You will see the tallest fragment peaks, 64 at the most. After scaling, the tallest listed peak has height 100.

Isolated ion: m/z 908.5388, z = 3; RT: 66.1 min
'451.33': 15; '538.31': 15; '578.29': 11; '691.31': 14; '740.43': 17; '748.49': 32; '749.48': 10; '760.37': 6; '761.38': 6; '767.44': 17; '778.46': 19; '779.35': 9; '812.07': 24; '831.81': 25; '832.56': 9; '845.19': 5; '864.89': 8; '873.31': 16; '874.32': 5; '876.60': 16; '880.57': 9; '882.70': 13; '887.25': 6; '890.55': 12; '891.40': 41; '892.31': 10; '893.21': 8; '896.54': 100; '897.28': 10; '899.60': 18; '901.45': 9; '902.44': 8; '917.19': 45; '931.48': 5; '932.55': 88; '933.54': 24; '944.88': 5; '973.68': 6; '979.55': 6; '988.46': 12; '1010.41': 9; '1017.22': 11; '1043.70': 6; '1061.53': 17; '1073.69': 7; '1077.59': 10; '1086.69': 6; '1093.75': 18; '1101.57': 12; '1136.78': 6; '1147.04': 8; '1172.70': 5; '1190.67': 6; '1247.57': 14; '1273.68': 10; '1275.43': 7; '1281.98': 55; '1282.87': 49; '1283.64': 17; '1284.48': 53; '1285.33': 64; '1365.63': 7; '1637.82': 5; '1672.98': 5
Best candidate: (+304.21)-SGEISLPIK(+304.21)EEPSPISK(+304.21)
Est. probability: 0.99
Protein's organism: Homo sapiens
Neutral mass: 2722.595 Da
Peak labels:
'451.33': 15 y1; '538.31': 15 y2; '578.29': 11 b3; '691.31': 14 b4; '740.43': 17 ?; '748.49': 32 y4; '749.48': 10 y4 13C; '760.37': 6 b5-H2O; '761.38': 6 b5-NH3; '767.44': 17 b9^2+; '778.46': 19 b5; '779.35': 9 b5 13C; '812.07': 24 y9^2+; '831.81': 25 b10^2+; '832.56': 9 ?; '845.19': 5 ?; '864.89': 8 ?; '873.31': 16 ?; '874.32': 5 ?; '876.60': 16 ?; '880.57': 9 ?; '882.70': 13 ?; '887.25': 6 ?; '890.55': 12 ?; '891.40': 41 b6; '892.31': 10 b6 13C; '893.21': 8 ?; '896.54': 100 b11^2+; '897.28': 10 ?; '899.60': 18 ?; '901.45': 9 ?; '902.44': 8 ?; '917.19': 45 y11^2+; '931.48': 5 ?; '932.55': 88 y6; '933.54': 24 y6 13C; '944.88': 5 b12^2+; '973.68': 6 y12^2+; '979.55': 6 b13-H2O^2+; '988.46': 12 b7 or b13^2+; '1010.41': 9 ?; '1017.22': 11 y13^2+; '1043.70': 6 y7-H2O; '1061.53': 17 y7; '1073.69': 7 y14^2+; '1077.59': 10 ?; '1086.69': 6 ?; '1093.75': 18 b15^2+; '1101.57': 12 b8; '1136.78': 6 ?; '1147.04': 8 ?; '1172.70': 5 y8-H2O; '1190.67': 6 y8; '1247.57': 14 ?; '1273.68': 10 ?; '1275.43': 7 ?; '1281.98': 55 ?; '1282.87': 49 ?; '1283.64': 17 ?; '1284.48': 53 ?; '1285.33': 64 ?; '1365.63': 7 ?; '1637.82': 5 ?; '1672.98': 5 ?

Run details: Species of origin: Homo sapiens. Recorded for this sample: strain: neuroblastoma cell line expressing inducible ALK-BirA*; material: cells; extract: streptavidin pull-down of biotinylated proteins. Proteolysis was carried out with trypsin. Fragment spectra were generated by CID and measured on Orbitrap Fusion Lumos. MS2 resolution: low (0.5 m/z tolerance).